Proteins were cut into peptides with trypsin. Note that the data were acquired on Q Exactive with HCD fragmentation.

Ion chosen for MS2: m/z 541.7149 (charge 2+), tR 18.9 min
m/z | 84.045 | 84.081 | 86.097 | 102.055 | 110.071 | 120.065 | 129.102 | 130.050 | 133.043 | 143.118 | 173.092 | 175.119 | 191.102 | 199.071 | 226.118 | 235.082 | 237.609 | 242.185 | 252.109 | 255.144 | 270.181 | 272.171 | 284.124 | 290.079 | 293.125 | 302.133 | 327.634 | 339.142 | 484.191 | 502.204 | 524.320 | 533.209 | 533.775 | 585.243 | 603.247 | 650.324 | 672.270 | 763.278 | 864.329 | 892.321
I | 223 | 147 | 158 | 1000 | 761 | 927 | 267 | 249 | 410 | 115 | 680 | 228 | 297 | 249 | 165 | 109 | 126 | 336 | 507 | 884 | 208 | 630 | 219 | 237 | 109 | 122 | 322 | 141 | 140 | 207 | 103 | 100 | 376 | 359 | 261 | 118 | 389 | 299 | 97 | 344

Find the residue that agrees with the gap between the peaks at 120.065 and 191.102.
Peak-to-peak difference 71.037; matches alanine (A), residue mass 71.037.

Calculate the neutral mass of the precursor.
Take the m/z, subtract 1.00728, multiply what remains by 2, and you get 1081.415 Da.

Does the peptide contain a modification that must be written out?
Yes, the following: carbamidomethylation on C6.

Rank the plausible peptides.
HNSYTC[Carbamidomethyl]EAT (prob. 0.99)

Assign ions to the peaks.
102.055 is y1-H2O | 120.065 is y1 | 110.071 is Imm-H | 173.092 is y2-H2O | 252.109 is b2 | 133.043 is Imm-C(cam) | 585.243 is b5-H2O | 892.321 is b7 | 763.278 is b6 | 191.102 is y2 | 603.247 is b5 | 290.079 is internal C[Carbamidomethyl]E | 84.045 is Imm-E-H2O | 502.204 is b4 | 339.142 is b3 | 484.191 is b4-H2O | 302.133 is b5++ | 293.125 is b5-H2O++ | 235.082 is b2-NH3 | 533.209 is precursor-NH3++ | 864.329 is a7

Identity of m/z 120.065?
The signal at m/z 120.065 corresponds to y1, namely the last residue (T), charge 1+.

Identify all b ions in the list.
b2, b3, b4, b5, b6 and b7.

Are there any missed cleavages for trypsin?
Missed cleavages: none.